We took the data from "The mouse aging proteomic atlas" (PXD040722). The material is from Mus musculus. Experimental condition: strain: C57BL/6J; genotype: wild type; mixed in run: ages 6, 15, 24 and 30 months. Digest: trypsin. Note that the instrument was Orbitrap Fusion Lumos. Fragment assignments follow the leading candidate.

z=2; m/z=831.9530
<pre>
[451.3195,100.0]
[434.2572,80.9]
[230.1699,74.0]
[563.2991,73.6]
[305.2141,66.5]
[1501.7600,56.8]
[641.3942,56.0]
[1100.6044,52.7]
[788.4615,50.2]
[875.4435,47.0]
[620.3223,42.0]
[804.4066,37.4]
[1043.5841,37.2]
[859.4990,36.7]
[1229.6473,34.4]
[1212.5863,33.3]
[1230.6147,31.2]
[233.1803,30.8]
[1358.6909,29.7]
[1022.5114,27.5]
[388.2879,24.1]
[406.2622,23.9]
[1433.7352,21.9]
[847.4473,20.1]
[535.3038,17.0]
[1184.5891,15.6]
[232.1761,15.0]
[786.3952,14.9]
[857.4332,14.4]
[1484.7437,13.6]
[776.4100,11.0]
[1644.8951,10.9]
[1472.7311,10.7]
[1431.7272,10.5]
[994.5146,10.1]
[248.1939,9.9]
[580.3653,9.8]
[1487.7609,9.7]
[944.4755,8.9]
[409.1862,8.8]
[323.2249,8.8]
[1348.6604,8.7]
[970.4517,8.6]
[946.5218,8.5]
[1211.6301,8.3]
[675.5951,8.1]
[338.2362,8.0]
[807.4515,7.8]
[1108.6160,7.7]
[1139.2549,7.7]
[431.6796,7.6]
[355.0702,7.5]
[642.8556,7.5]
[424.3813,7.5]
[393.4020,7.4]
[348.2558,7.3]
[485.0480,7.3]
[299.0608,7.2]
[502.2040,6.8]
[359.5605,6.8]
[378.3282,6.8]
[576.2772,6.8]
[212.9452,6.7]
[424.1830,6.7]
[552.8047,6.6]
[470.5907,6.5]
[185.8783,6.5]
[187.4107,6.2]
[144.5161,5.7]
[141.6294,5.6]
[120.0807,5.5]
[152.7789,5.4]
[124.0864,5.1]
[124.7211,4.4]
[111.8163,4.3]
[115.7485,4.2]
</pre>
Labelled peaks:
  451.32 y1 +K[TMTpro]
  641.39 y2 +W[Trp->Kynurenin]
  788.46 y3 +F
  859.50 y4 +A
  1043.58 y6 +PS
  1100.60 y7 +G
  1229.65 y8 +E
  434.26 b1 +[TMTpro]-E
  563.30 b2 +E
  620.32 b3 +G
  804.41 b5 +PS
  875.44 b6 +A
  1022.51 b7 +F
  1212.59 b8 +W[Trp->Kynurenin]
  1211.63 y8-H2O
  786.40 b5-H2O
  857.43 b6-H2O
  406.26 a1
  535.30 a2
  776.41 a5
  847.45 a6
  994.51 a7
  1184.59 a8
  409.19 int AFW[Trp->Kynurenin]
  120.08 imm(F)
  305.21 cleaved tag
Proposed sequence: [TMTpro]-EEGPSAFW[Trp->Kynurenin]K[TMTpro]
Probability correct: 90%
Runners-up: -
Chemical formula: C64[13C]14H117N13[15N]4O22
Explained intensity: 61%
Cleavages seen: 7 of 8
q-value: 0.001
Stretches of unproven order: P4-S5